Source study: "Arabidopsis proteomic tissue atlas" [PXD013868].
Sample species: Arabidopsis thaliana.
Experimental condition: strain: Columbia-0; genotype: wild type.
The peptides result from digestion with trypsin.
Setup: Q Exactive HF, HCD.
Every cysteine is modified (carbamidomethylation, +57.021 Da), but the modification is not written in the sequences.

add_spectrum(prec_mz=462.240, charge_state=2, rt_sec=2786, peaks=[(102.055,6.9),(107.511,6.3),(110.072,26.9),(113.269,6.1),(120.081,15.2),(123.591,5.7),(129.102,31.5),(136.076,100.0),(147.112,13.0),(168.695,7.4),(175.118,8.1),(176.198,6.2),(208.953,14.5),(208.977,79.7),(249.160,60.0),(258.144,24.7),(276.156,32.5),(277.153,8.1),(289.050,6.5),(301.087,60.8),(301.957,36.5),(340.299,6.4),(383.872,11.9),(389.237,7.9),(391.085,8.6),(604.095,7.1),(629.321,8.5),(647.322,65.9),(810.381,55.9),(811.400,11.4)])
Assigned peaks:
136.076	Y immonium
647.322	y5
249.160	a2
810.381	y6
276.156	y2
129.102	y1-18
258.144	y2-18
147.112	y1
277.153	b2
389.237	y3
102.055	E immonium
Peptide call: LYEELEK - 0.98
Elemental formula: C42H66N8O15 | Backbone bonds with an ion: 5 of 6 | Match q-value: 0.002 | Order taken from the database: none